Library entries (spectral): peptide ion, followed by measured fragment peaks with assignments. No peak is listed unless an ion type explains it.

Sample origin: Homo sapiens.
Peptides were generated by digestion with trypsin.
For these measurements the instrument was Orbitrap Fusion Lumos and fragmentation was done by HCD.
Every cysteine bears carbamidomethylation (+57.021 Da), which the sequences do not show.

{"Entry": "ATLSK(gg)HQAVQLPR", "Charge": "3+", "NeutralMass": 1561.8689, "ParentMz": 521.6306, "peak_list": [[145.097, 297, "a2"], [173.092, 164, "b2"], [215.140, 131, "internal TL"], [272.172, 278, "y2"], [474.773, 228, "y8 2+"], [513.316, 333, "y4"], [595.848, 165, "y9 2+"], [596.347, 191, "y9 2+ 13C"], [639.363, 892, "y10 2+"], [683.428, 297, "y6"], [695.902, 999, "y11 2+"], [746.428, 319, "y12 2+"], [811.484, 273, "y7"], [948.536, 236, "y8"]]}
Match probability: 0.99

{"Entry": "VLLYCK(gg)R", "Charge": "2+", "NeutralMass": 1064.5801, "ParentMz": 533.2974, "peak_list": [[185.164, 392, "a2"], [213.159, 298, "b2"], [577.287, 361, "y3"], [740.353, 561, "y4"], [853.435, 999, "y5"]]}
Match probability: 0.99

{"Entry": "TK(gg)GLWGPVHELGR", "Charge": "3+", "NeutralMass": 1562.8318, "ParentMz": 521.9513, "peak_list": [[159.091, 372, "W immonium"], [232.140, 137, "y2"], [306.166, 404, "y5 2+"], [345.223, 174, "y3"], [432.737, 457, "y8 2+"], [474.270, 444, "y4"], [525.778, 564, "y9 2+"], [610.830, 831, "y11 2+"], [611.329, 999, "y5"], [757.396, 184, "b6"], [807.446, 367, "y7"], [864.467, 534, "y8"], [1050.558, 134, "y9"]]}
Match probability: 0.99

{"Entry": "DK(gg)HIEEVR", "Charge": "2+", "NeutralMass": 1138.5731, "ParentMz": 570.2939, "peak_list": [[274.186, 893, "y2"], [391.714, 870, "y6 2+"], [512.781, 946, "y7 2+"], [532.274, 819, "y4"], [645.358, 824, "y5"], [782.419, 999, "y6"]]}
Match probability: 0.99